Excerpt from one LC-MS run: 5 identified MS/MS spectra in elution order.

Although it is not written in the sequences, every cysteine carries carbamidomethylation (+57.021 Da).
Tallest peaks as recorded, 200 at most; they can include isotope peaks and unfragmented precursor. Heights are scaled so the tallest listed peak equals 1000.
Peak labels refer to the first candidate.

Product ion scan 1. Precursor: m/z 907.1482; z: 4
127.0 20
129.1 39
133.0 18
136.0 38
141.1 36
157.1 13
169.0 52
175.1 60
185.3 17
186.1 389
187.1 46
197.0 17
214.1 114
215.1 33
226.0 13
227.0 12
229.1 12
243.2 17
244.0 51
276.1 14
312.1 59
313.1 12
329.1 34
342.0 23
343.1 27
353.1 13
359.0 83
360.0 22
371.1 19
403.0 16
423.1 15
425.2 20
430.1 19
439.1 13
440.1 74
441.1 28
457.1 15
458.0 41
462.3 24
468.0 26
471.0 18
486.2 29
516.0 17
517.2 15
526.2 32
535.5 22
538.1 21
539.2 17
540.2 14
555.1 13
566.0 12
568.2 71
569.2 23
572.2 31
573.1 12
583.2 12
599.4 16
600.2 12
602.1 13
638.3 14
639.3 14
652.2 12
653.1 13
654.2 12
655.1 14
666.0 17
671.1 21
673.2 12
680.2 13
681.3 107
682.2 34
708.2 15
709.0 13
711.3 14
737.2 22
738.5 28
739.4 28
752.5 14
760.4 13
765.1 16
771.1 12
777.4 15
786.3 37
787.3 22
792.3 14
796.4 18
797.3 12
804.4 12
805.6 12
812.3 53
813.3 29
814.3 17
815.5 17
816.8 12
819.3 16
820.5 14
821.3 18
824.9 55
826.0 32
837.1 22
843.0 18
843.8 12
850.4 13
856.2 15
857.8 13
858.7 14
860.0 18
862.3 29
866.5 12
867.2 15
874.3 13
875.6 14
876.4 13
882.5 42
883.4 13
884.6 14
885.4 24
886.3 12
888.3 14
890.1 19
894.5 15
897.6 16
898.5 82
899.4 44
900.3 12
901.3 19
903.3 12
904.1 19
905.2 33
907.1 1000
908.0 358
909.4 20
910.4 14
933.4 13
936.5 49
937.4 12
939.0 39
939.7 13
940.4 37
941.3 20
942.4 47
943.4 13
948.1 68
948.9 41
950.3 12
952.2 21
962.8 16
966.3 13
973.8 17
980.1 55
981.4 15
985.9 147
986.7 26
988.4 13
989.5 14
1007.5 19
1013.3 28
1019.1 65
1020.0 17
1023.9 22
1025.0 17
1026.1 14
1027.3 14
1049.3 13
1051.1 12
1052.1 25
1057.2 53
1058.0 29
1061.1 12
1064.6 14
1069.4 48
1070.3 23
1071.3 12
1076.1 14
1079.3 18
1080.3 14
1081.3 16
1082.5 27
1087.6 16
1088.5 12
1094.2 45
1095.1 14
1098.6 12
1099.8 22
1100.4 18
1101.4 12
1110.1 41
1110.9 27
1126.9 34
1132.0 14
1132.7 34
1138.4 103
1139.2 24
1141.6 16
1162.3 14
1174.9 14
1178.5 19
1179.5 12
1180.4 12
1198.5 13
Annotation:
175.1,y1
312.1,y2
440.1,y3
568.2,y4
681.3,y5
812.3,y6
940.4,y7
1069.4,y8
824.9,y13²⁺
882.5,y14²⁺
939.0,y15²⁺
1110.1,y19²⁺
948.1,y25³⁺
985.9,y26³⁺
1057.2,y28³⁺
1138.4,y30³⁺
214.1,b2
329.1,b3
457.1,b4
572.2,b5
186.1,a2
136.0,Y immonium
441.1,y3 iso1
569.2,y4 iso1
573.1,b5 iso1
682.2,y5 iso1
813.3,y6 iso1
941.3,y7 iso1
1070.3,y8 iso1
Sequence: NVDQDVLEEGNGHGDAVIDGDDYEEQMLQQHR
Conf.: 0.99
Lower-ranked matches: none in contention
Modified residues: none | Explained intensity: 28% | Taxon: Drosophila melanogaster | Measured neutral mass: 3624.564 Da | Order not fixed by the main ion series: N1-V2, E8-H13, G14-V17, G20-E24

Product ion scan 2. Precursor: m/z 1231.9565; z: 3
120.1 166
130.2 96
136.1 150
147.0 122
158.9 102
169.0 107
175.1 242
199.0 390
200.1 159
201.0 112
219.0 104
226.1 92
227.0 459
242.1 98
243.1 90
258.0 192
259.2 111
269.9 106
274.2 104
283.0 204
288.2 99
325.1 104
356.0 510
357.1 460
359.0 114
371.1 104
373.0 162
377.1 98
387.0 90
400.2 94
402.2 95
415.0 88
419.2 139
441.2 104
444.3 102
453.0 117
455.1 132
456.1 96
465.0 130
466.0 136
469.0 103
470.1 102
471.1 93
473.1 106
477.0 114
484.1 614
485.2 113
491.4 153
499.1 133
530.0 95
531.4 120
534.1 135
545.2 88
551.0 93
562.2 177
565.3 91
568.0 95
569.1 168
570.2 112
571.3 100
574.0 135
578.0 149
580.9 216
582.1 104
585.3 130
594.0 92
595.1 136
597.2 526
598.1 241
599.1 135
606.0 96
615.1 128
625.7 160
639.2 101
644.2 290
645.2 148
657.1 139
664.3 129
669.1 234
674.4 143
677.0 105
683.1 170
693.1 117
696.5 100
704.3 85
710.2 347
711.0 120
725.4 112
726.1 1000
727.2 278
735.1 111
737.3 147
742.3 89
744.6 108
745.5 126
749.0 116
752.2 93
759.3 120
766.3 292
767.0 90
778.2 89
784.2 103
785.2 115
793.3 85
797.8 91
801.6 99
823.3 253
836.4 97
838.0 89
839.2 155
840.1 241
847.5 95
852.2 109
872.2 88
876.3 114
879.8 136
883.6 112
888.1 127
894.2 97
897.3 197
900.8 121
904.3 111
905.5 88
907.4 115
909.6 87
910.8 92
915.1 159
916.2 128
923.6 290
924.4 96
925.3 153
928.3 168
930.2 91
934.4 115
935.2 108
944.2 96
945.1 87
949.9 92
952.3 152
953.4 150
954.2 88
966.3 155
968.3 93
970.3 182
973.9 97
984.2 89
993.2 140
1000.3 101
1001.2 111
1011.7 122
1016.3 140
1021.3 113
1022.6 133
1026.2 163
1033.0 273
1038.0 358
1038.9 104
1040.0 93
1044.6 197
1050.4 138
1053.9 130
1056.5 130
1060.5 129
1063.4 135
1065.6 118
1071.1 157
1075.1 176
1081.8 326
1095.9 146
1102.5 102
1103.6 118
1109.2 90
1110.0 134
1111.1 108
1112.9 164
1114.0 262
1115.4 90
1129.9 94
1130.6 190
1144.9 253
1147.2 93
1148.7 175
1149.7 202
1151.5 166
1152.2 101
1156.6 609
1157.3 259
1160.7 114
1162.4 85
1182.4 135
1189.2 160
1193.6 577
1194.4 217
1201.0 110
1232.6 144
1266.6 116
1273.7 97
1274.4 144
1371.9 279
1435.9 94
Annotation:
175.1,y1
288.2,y2
644.2,y5
759.3,y6
888.1,y16²⁺
923.6,y17²⁺
1038.0,y19²⁺
1144.9,y21²⁺
1193.6,y22²⁺
1273.7,y23²⁺
1156.6,y31³⁺
227.0,b2
453.0,b4
710.2,b6
823.3,b7
952.3,b8
199.0,a2
1130.6,b21²⁺ or b10-H2O
645.2,y5 iso1
711.0,b6 iso1
Sequence: LLPEEQLEPVCPQSPMAATAPSPHIQLDLENIR
Conf.: 0.99
Lower-ranked matches: none in contention
Modified residues: only the fixed ones | Explained intensity: 17% | Taxon: Drosophila melanogaster | Measured neutral mass: 3692.848 Da | Order not fixed by the main ion series: P3-E4, E5-Q6, P9-V10, Q13-S14, P15-M16, A18-L27, L29-N31

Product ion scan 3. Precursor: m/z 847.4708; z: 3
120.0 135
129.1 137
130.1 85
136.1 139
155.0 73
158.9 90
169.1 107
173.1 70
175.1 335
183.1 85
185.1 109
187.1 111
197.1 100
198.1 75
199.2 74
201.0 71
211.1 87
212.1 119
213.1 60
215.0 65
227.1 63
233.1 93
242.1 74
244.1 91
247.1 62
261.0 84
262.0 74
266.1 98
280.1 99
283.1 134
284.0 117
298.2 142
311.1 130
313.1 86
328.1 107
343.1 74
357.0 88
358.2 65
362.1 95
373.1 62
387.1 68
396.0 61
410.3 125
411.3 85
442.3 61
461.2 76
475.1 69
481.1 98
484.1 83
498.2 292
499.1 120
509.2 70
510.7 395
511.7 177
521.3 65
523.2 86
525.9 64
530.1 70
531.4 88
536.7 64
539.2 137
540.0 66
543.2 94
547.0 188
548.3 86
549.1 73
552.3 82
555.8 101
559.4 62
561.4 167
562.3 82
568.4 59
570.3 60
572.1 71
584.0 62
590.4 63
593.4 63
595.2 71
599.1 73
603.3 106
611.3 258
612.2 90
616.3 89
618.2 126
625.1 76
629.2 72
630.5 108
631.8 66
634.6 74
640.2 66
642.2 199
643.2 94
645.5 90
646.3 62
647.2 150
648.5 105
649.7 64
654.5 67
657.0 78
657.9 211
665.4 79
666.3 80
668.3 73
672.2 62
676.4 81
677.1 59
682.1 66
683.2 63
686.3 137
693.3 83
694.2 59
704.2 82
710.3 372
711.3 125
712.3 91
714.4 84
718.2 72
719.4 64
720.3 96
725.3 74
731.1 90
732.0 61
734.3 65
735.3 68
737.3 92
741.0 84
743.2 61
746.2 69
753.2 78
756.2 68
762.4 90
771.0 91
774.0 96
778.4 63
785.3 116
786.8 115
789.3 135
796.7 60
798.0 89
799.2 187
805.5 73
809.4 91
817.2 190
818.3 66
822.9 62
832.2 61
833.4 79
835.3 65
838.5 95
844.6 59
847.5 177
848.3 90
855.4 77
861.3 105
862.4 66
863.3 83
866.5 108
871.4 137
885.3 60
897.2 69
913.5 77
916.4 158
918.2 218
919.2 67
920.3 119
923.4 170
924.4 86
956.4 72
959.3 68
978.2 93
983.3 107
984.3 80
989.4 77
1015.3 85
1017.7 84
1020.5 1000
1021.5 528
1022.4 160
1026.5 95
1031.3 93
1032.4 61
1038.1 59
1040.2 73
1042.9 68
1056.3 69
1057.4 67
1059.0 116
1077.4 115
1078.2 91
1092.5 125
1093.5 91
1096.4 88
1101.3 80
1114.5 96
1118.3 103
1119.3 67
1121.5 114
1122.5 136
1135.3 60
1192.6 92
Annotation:
175.1,y1
498.2,y4
611.3,y5
710.3,y6
866.5,y8
923.4,y9
1020.5,y10
510.7,y10²⁺
1192.6,y12
1092.5,y21²⁺
158.9,b2
357.0,b4
920.3,b9
618.2,b12²⁺
809.4,y7 or b16²⁺
120.0,F immonium
499.1,y4 iso1
612.2,y5 iso1
711.3,y6 iso1
924.4,y9 iso1
1021.5,y10 iso1
Sequence: SAPTSTFLDSEVLATPGGVVIPIIR
Conf.: 0.99
Lower-ranked matches: none in contention
Modified residues: none | Explained intensity: 23% | Measured neutral mass: 2539.391 Da | Order not fixed by the main ion series: S1-A2, P3-T4, S5-D9, S10-V12, A14-T15, G18-V19, P22-I24

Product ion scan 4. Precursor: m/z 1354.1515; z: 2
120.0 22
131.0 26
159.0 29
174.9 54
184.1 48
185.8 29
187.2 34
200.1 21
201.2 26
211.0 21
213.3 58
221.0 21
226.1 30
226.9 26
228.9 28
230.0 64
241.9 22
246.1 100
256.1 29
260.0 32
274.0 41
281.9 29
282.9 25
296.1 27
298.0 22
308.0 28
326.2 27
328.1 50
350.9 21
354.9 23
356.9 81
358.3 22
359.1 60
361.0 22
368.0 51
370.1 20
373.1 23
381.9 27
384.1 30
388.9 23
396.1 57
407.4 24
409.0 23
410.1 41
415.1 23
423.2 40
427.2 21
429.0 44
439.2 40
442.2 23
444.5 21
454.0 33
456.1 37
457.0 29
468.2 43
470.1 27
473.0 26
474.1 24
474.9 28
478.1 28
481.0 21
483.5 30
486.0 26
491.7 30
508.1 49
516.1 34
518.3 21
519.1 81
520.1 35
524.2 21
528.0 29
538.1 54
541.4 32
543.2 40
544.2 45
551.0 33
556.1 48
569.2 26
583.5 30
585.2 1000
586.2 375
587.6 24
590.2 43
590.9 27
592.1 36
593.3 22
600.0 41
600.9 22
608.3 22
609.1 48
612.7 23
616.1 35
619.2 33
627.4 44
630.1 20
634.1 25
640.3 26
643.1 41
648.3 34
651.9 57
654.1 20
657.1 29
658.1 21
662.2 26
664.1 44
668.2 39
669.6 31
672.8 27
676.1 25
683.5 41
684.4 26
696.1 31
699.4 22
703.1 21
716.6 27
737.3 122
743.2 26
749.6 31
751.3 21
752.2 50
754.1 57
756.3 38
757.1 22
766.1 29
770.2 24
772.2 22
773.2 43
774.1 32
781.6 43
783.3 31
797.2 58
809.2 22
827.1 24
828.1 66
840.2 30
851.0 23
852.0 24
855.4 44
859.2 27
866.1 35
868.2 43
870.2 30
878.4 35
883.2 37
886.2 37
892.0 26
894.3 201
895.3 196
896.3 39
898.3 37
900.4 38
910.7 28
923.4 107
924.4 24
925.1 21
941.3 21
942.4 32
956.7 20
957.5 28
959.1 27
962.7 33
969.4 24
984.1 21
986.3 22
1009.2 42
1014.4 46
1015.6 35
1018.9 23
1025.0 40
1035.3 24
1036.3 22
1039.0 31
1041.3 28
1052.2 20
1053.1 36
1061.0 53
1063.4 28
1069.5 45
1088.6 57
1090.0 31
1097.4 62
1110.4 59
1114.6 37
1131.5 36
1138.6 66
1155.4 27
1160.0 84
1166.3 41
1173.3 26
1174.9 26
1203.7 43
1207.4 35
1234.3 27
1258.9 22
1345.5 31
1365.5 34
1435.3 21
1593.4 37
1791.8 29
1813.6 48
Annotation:
246.1,y2
519.1,y4
590.2,y5
737.3,y6
923.4,y7
230.0,b2
468.2,b5-H2O
898.3,b9-NH3
1097.4,b11-NH3
120.0,F immonium
159.0,W immonium
520.1,y4 iso1
924.4,y7 iso1
Sequence: TQANANDTVQAVSQLDQWFASWAR
Conf.: 0.90
Lower-ranked matches: none in contention
Modified residues: none | Explained intensity: 9% | Taxon: Drosophila melanogaster | Measured neutral mass: 2706.288 Da | Order not fixed by the main ion series: T1-Q2, A3-Q17, S21-W22, A23-R24

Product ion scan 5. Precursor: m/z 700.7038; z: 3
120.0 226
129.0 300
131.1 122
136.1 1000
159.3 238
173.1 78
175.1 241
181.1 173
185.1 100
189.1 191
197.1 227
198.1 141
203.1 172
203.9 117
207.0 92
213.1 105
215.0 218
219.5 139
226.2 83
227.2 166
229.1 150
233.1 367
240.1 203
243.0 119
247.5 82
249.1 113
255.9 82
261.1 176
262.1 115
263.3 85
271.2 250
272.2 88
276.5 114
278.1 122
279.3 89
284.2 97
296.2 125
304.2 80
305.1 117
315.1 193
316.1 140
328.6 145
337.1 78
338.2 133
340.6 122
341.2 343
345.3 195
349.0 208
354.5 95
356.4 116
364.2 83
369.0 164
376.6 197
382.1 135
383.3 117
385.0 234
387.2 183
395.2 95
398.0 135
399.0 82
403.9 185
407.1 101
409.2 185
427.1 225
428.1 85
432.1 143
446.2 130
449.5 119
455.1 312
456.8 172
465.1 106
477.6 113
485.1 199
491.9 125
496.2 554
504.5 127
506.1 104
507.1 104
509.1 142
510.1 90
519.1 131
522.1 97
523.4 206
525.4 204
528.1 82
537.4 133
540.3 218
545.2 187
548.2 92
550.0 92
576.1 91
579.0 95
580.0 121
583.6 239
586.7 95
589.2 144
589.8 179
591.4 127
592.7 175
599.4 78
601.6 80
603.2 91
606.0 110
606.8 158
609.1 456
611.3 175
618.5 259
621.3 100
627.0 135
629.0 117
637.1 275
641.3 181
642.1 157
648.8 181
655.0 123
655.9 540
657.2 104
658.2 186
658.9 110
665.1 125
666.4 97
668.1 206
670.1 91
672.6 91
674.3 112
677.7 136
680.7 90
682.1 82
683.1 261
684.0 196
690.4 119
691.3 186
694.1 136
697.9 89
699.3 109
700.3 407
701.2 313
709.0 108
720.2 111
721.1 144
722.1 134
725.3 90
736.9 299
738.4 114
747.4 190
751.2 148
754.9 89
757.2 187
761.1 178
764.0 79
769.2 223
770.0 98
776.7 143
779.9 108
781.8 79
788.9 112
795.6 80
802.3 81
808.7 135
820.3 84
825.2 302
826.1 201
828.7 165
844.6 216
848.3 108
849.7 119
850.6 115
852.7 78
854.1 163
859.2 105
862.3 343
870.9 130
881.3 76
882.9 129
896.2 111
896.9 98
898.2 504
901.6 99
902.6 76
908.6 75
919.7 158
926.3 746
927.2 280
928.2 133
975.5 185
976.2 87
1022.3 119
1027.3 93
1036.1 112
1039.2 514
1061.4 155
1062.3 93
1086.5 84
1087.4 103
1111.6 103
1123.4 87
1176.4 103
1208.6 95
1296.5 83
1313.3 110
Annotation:
349.0,y3
496.2,y4
609.1,y5
825.2,y7
926.3,y8
1039.2,y9
601.6,y10²⁺
655.9,b6
769.2,b7
898.2,b8
1061.4,b9
881.3,b8-NH3
136.1,Y immonium
826.1,y7 iso1
927.2,y8 iso1
1062.3,b9 iso1
Sequence: MALVQLLEYLTSELM[Oxidation]TTK
Conf.: 0.99
Lower-ranked matches: none in contention
Modified residues: oxidation on M15 | Explained intensity: 19% | Measured neutral mass: 2099.090 Da | Order not fixed by the main ion series: M1-L6, S12-E13, T16-K18

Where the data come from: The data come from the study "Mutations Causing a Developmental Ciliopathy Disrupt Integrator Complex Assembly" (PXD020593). The study covers Drosophila melanogaster and Homo sapiens. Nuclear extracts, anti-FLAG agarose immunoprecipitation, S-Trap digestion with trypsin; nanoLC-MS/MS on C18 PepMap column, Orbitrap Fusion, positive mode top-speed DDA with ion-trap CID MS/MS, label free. Conditions of this sample: strain: S2. The proteins underwent trypsin digestion. MS used: Orbitrap Fusion. Fragment tolerance: 0.5 m/z.